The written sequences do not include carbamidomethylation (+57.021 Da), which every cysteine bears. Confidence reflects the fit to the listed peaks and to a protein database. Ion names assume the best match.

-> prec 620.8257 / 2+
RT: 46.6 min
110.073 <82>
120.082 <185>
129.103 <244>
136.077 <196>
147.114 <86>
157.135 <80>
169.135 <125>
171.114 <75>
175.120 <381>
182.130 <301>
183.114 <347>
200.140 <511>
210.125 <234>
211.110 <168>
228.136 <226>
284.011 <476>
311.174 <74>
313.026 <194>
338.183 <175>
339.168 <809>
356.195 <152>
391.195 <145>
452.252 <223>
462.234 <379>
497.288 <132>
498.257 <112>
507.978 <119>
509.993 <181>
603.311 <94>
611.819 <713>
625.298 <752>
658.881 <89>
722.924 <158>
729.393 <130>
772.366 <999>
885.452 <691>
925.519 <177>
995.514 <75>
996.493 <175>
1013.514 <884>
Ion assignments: 175.120 = y1 +R | 391.195 = y3 +TD | 462.234 = y4 +A | 625.298 = y5 +Y | 772.366 = y6 +F | 885.452 = y7 +L | 1013.514 = y8 +Q | 228.136 = b2 +QV | 356.195 = b3 +Q | 996.493 = y8-NH3 | 498.257 = y8-H2O²⁺ | 210.125 = b2-H2O | 211.110 = b2-NH3 | 338.183 = b3-H2O | 339.168 = b3-NH3 | 452.252 = b4-NH3 | 200.140 = a2 | 611.819 = precursor-H2O²⁺ | 120.082 = imm. F | 136.077 = imm. Y
Sequence: QVQLFYATDR
Posterior probability: 99%
Modified residues: none
Theoretical neutral mass: 1239.6248 Da
Share of listed intensity explained: 71%
Cleavages seen: 7 of 9
Source protein: ATP synthase mitochondrial F1 complex assembly factor 1 (ATPAF1, Q5TC12)
Organism: Homo sapiens
Measured neutral mass: 1239.637 Da
Order not fixed by the main ion series: Q1-V2, T8-D9

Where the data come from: Source organism: Homo sapiens. Fragmentation technique: HCD.